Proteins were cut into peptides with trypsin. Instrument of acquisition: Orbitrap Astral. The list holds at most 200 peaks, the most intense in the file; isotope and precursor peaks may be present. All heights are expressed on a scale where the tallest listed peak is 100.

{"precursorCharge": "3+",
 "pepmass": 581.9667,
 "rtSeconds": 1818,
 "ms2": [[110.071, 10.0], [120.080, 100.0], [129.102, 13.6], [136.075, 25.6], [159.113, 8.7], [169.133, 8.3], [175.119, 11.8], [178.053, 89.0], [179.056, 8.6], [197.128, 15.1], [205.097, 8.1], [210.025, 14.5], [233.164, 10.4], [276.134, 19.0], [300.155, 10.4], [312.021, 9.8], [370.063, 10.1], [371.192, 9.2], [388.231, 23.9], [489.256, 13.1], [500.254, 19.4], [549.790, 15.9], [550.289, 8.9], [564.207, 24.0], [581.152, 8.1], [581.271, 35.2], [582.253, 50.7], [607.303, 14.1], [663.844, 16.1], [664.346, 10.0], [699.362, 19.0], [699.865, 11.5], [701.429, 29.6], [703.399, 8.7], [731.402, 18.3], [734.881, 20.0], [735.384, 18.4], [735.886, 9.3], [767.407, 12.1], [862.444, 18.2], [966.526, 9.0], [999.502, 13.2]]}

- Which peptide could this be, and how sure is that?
  AGFAAIDVHMSDILAGR - 99%

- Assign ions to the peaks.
  110.07 = H immonium | 120.08 = F immonium | 175.12 = y1+ | 205.10 = GF internal | 276.13 = b3+ | 300.16 = AID internal | 371.19 = AAID internal | 500.25 = y9++ | 549.79 = y10++ | 550.29 = y10++ M+1 | 607.30 = y11++ | 663.84 = y12++ | 664.35 = y12++ M+1 | 699.36 = y13++ | 699.87 = y13++ M+1 | 731.40 = y7+ | 734.88 = y14++ | 735.38 = y14++ M+1 | 735.89 = y14++ M+2 | 862.44 = y8+ | 999.50 = y9+

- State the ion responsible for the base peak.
  m/z 120.080 is identified as F immonium, representing the immonium ion of phenylalanine.